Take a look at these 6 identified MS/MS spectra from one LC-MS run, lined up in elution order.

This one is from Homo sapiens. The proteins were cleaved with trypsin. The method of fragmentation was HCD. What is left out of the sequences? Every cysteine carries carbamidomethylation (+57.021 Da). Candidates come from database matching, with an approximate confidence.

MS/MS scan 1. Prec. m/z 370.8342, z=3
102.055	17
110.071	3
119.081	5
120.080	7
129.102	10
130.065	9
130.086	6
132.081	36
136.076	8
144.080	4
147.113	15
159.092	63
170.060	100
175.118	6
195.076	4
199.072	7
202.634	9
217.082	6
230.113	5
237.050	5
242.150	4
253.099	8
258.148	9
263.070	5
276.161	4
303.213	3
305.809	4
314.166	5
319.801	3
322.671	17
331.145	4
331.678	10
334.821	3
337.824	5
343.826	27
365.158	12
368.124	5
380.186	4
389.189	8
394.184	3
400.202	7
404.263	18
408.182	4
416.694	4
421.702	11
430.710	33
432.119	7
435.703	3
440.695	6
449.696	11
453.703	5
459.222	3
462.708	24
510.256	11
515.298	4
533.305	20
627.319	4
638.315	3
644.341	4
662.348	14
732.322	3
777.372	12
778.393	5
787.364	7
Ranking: {"WM(ox)DEETRK": "99%"}
Monoisotopic mass: 1109.4812 Da
Cleavages seen: 7 of 7
Fragment assignments:
102.055 E immonium
129.102 y1-H2O
130.086 y1-NH3
147.113 y1
159.092 W immonium
202.634 y3^2+
258.148 y4-H2O^2+
303.213 y2
322.671 y5-H2O^2+
331.678 y5^2+
365.158 parent-NH3^3+
380.186 y6-H2O^2+
389.189 y6^2+
404.263 y3
430.710 y7-CH4SO^2+
453.703 y7-H2O^2+
462.708 y7^2+
515.298 y4-H2O
533.305 y4
644.341 y5-H2O
662.348 y5
777.372 y6

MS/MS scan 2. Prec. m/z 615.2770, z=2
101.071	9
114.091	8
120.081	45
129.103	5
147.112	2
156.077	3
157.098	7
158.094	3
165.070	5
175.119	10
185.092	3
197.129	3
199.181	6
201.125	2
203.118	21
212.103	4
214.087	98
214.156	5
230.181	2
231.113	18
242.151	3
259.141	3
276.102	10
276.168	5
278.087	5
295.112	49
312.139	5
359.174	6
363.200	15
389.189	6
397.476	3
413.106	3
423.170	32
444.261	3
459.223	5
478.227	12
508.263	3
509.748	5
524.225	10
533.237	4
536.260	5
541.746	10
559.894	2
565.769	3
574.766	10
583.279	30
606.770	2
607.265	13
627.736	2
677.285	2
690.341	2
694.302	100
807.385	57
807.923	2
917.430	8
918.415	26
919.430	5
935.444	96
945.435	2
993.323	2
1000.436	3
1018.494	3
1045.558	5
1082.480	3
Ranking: {"FM(ox)QISEDSTR": "99%"}
Monoisotopic mass: 1228.5394 Da
Cleavages seen: 9 of 9
Fragment assignments:
101.071 Q immonium
120.081 F immonium
158.094 y1-NH3
175.119 y1
201.125 IS internal
214.156 QI-CO internal
231.113 b2-CH4SO
242.151 QI internal
259.141 y2-NH3
276.102 M(ox)Q internal
276.168 y2
295.112 b2
359.174 b3-CH4SO
363.200 y3
389.189 M(ox)QI internal
423.170 b3
459.223 y8-H2O^2+
478.227 y4
508.263 a4
509.748 y9-CH4SO^2+
536.260 b4
541.746 y9^2+
583.279 parent-CH4SO^2+
606.770 parent-NH3^2+
607.265 y5
694.302 y6
807.385 y7
917.430 y8-H2O
918.415 y8-NH3
935.444 y8
1082.480 y9

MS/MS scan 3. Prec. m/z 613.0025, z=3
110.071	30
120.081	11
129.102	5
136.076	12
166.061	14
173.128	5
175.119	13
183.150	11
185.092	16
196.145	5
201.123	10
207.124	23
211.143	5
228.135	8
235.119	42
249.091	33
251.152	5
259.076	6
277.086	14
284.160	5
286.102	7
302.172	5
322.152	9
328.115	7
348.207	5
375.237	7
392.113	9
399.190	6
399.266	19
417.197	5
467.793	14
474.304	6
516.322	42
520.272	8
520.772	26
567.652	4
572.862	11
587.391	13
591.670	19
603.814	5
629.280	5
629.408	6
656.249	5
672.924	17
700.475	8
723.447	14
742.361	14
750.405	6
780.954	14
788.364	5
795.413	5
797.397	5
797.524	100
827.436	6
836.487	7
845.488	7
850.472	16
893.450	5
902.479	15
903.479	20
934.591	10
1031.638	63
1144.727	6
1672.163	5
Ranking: {"M(ox)EDTSLLPHPIIVSIR": "99%"}
Monoisotopic mass: 1835.9815 Da
Cleavages seen: 14 of 15
Fragment assignments:
110.071 H immonium
173.128 SL-CO internal
175.119 y1
183.150 LP-CO internal
201.123 SL internal
207.124 PH-CO internal
211.143 LP internal
235.119 PH internal
249.091 a2
259.076 b2-H2O
277.086 b2
284.160 TSL-H2O internal
302.172 TSL internal
328.115 b3-CH4SO
375.237 y3
392.113 b3
399.266 y7^2+
417.197 DTSL internal
467.793 y8^2+
474.304 y4
516.322 y9^2+
572.862 y10^2+
587.391 y5
591.670 parent-CH4SO^3+
629.280 b6-CH4SO
629.408 y11^2+
672.924 y12^2+
700.475 y6
723.447 y13^2+
742.361 b7-CH4SO
780.954 y14^2+
788.364 b7-H2O
797.524 y7
836.487 y15-H2O^2+
845.488 y15^2+
934.591 y8
1031.638 y9
1144.727 y10

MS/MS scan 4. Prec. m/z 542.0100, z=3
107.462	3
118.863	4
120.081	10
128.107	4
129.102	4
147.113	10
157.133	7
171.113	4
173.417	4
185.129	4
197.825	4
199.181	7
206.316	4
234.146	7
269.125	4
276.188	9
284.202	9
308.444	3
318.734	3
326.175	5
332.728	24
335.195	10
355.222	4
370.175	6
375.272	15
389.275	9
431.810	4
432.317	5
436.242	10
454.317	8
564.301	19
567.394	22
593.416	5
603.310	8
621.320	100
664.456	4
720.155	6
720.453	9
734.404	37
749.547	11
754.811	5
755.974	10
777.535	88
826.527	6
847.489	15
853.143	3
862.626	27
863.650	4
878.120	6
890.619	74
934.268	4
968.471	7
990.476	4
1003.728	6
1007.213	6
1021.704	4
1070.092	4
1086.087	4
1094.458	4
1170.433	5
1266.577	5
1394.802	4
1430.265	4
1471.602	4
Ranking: {"LAIRIPLLIGGATTSK": "99%"}
Monoisotopic mass: 1623.0083 Da
Cleavages seen: 13 of 15
Fragment assignments:
129.102 y1-H2O
147.113 y1
157.133 a2
171.113 IG internal
185.129 b2
234.146 y2
284.202 b5^2+
332.728 b6^2+
335.195 y3
389.275 b7^2+
436.242 y4
454.317 b4
564.301 y6
567.394 b5
603.310 y7-H2O
621.320 y7
664.456 b6
720.453 y14^2+
734.404 y8
749.547 a7
755.974 y15^2+
777.535 b7
847.489 y9
862.626 a8
890.619 b8

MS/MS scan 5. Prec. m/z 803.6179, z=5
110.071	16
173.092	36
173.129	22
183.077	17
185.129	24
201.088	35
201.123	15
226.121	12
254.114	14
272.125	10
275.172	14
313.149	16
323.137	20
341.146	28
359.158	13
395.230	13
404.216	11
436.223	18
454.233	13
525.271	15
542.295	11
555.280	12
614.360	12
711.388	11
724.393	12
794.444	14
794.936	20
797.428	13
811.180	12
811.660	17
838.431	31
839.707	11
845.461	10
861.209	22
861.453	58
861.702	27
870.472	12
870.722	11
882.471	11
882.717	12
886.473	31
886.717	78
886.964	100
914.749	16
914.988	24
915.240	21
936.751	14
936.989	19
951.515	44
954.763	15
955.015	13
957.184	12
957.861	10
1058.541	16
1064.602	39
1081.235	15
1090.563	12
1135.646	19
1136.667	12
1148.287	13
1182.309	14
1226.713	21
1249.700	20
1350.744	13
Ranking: {"EAASLTSLADSVHLQTPLHM(ox)AIAYNHPDVVSVILEQK": "90%"}
Monoisotopic mass: 4013.0568 Da
Cleavages seen: 11 of 36
Fragment assignments:
110.071 H immonium
173.092 a2
183.077 b2-H2O
201.088 b2
254.114 b3-H2O
272.125 b3
275.172 y2
341.146 b4-H2O
359.158 b4
404.216 y3
454.233 b5-H2O
555.280 b6-H2O
797.428 y21^3+
861.453 b17^2+
957.184 y25^3+
1081.235 y29^3+
1090.563 y19^2+
1226.713 y11

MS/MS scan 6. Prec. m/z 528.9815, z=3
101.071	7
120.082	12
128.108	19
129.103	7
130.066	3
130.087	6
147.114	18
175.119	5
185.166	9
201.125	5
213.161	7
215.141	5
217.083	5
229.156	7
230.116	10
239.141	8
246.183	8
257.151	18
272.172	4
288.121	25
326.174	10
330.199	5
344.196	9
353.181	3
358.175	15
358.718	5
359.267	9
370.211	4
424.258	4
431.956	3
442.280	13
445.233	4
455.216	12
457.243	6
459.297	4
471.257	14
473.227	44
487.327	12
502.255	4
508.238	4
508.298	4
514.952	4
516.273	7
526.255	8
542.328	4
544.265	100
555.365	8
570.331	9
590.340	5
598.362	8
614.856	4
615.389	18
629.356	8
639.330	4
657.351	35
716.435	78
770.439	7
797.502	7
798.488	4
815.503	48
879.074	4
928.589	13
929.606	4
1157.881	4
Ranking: {"(ac)-ITSEALLVTQQLVK": "99%"}
Monoisotopic mass: 1583.9134 Da
Cleavages seen: 11 of 13
Fragment assignments:
101.071 Q immonium
128.108 a1
129.103 y1-H2O
130.087 y1-NH3
147.114 y1
185.166 LV-CO internal
201.125 VT internal
213.161 LV internal
217.083 SE internal
229.156 a2
230.116 TQ internal
239.141 b2-H2O
246.183 y2
257.151 b2
288.121 SEA internal
326.174 b3-H2O
358.175 TQQ internal
358.718 y6^2+
359.267 y3
370.211 QQL internal
445.233 a4
455.216 b4-H2O
457.243 VTQQ internal
471.257 TQQL internal
473.227 b4
487.327 y4
516.273 a5
526.255 b5-H2O
544.265 b5
598.362 y5-NH3
615.389 y5
629.356 a6
657.351 b6
716.435 y6
770.439 b7
815.503 y7
928.589 y8